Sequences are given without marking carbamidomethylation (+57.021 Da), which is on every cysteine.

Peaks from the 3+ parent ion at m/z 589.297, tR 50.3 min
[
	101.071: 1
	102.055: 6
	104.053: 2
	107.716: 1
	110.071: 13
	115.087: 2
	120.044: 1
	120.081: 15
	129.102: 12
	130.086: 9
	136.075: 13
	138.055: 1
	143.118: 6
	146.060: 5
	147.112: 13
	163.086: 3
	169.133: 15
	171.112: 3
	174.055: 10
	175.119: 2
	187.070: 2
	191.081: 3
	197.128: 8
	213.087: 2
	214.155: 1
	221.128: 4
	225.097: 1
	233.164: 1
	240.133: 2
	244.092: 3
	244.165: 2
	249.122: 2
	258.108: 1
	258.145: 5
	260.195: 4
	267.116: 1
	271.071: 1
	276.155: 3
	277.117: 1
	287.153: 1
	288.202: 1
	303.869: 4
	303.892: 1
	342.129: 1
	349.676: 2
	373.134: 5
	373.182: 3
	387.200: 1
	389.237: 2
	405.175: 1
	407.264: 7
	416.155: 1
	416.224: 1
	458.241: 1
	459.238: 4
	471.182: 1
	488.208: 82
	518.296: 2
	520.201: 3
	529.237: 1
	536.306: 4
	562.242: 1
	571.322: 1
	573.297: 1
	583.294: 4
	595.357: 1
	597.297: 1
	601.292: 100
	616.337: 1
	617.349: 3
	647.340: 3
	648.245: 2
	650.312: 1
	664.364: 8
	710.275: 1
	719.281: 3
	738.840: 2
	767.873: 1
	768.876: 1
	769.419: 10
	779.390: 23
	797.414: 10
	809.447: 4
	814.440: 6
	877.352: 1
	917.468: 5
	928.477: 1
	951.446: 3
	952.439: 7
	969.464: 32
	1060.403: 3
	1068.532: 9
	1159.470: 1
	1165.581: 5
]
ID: RTDDIPVW(kyn)DQEFLK
Reliability: fairly high
Theoretical neutral mass: 1764.8683 Da
Intensity explained: 73%
Cleavages seen: 11 of 13
From protein: S-phase kinase-associated protein 1 (SKP1, P63208)
Position in protein: 81-94
Taxon: Homo sapiens
Neutral mass: 1764.869 Da
Fragment annotation: y1 147.11; y2 260.20; y3 407.26; y4 536.31; y5 664.36; y6 779.39; y7 969.46; y8 1068.53; y9 1165.58; y9²⁺ 583.29; b3 373.18; b4 488.21; b5 601.29; b6²⁺ 349.68; b7 797.41; y1-H2O 129.10; y1-NH3 130.09; y4-H2O 518.30; y5-NH3 647.34; y7-H2O 951.45; y7-NH3 952.44; b4-NH3 471.18; a5 573.30; a7 769.42; int. PV-CO 169.13; int. PV 197.13; int. DQ 244.09; int. EF-CO 249.12; int. QE 258.11; int. EF 277.12; int. DQE 373.13; int. PVW(kyn) 387.20; int. VW(kyn)D 405.18; int. DQEF 520.20; immonium Q 101.07; immonium E 102.06; immonium F 120.08

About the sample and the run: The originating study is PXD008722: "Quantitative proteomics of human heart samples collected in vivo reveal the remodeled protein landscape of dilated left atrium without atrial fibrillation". The sample comes from Homo sapiens. Experimental condition: material: right atrium biopsy; clinical group: mitral valve regurgitation; fraction: 12. Cleaved with trypsin. The mass spectrometer used was Q Exactive, with HCD as the fragmentation method.